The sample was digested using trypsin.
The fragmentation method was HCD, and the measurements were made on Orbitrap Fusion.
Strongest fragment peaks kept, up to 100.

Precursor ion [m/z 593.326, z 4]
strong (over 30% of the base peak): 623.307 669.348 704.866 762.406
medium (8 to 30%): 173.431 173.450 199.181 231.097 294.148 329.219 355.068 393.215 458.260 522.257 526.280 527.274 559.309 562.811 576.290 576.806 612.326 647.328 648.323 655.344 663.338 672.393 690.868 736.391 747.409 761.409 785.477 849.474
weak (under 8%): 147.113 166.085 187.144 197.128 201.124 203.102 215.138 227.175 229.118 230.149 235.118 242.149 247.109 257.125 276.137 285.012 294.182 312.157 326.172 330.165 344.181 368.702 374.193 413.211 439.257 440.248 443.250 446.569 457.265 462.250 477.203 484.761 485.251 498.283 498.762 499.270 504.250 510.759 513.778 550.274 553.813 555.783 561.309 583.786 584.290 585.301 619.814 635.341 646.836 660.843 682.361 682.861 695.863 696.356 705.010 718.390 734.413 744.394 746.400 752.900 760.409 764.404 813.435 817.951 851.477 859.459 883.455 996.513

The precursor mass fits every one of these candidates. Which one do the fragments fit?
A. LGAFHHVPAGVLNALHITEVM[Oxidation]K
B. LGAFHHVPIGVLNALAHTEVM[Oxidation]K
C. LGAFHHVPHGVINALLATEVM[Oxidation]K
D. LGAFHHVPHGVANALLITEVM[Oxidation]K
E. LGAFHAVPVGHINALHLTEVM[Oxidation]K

Candidate D, LGAFHHVPHGVANALLITEVM[Oxidation]K. Matched fragment ions of the b and y series: 15 for A, 11 for B, 15 for C, 24 for D and 12 for E.

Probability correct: 99%
Peak labels:
y1 147.113
y2 294.148
y3 393.215
y4 522.257
y5 623.307
y5(2+) 312.157
y6 736.391
y6(2+) 368.702
y7 849.474
b3 242.149
b5 526.280
b6 663.338
b7 762.406
b8 859.459
b9 996.513
b9(2+) 498.762
b10(2+) 527.274
b11(2+) 576.806
b12(2+) 612.326
b13(2+) 669.348
b13(3+) 446.569
b14(2+) 704.866
b15(2+) 761.409
b16(2+) 817.951
y2-CH4SO 230.149
y2-H2O 276.137
y3-CH4SO 329.219
y4-CH4SO 458.260
y4-H2O 504.250
y5-CH4SO 559.309
y6-CH4SO 672.393
y6-H2O 718.390
y7-CH4SO 785.477
y14-H2O(2+) 747.409
b7-H2O 744.394
b14-H2O(2+) 695.863
b14-NH3(2+) 696.356
b15-NH3(2+) 752.900
a5 498.283
a6 635.341
a7 734.413
internal IT-CO 187.144
internal VP 197.128
internal LL-CO 199.181
internal EV-CO 201.124
internal TE-CO 203.102
internal IT 215.138
internal LL 227.175
internal EV 229.118
internal TE 231.097
internal PH 235.118
internal VM[Oxidation] 247.109
internal ANA 257.125
internal ITE-H2O 326.172
internal TEV 330.165
internal ITE 344.181
internal HHV 374.193
internal ITEV 443.250
internal LITE 457.265
internal TEVM[Oxidation] 477.203
internal PHGVAN 576.290